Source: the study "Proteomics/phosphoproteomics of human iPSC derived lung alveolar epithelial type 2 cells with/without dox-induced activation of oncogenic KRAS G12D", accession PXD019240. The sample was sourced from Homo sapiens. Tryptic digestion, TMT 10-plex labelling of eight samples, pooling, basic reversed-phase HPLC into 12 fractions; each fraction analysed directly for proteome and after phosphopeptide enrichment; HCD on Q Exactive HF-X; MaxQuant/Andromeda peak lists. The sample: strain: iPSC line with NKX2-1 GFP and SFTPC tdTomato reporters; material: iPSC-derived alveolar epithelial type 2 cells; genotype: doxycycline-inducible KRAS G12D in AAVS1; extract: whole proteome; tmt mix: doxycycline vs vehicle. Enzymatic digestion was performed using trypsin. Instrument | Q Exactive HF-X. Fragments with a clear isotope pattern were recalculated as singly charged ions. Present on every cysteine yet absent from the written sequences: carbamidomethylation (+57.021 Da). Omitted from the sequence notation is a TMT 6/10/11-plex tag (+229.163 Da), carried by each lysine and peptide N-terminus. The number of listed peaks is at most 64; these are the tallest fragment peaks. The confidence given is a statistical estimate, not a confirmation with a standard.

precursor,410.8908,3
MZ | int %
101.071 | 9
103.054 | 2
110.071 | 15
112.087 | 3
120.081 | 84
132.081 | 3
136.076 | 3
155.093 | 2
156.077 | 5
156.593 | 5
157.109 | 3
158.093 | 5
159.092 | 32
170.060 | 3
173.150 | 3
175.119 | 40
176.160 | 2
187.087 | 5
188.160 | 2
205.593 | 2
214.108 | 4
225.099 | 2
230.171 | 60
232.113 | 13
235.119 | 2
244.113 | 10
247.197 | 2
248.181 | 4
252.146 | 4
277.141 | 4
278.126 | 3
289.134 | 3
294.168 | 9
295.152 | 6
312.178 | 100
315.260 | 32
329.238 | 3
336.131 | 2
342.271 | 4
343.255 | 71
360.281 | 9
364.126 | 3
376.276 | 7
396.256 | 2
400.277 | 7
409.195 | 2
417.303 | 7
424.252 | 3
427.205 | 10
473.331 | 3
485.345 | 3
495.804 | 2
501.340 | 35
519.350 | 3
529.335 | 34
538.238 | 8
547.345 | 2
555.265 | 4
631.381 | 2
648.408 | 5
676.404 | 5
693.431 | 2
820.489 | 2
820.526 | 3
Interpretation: IWFQN[+0.9840]HR [high, 99%]
PTMs: deamidation on N5 | Chemical formula: C55[13C]4H84N15[15N]O13 | Precursor mass error: -0.2 ppm | Bonds covered: 6 of 6 | Order taken from the database: none
Fragment matches:
175.119 y1+
312.178 y2+
156.593 y2++
427.205 y3+
214.108 y3++
555.265 y4+
343.255 b1+
529.335 b2+
676.404 b3+
157.109 y1-H2O+
158.093 y1-NH3+
294.168 y2-H2O+
295.152 y2-NH3+
409.195 y3-H2O+
205.593 y3-NH3++
538.238 y4-NH3+
315.260 a1+
501.340 a2+
648.408 a3+
101.071 Imm-Q
110.071 Imm-H
112.087 Imm-R-NH3
120.081 Imm-F
159.092 Imm-W
230.171 cleaved tag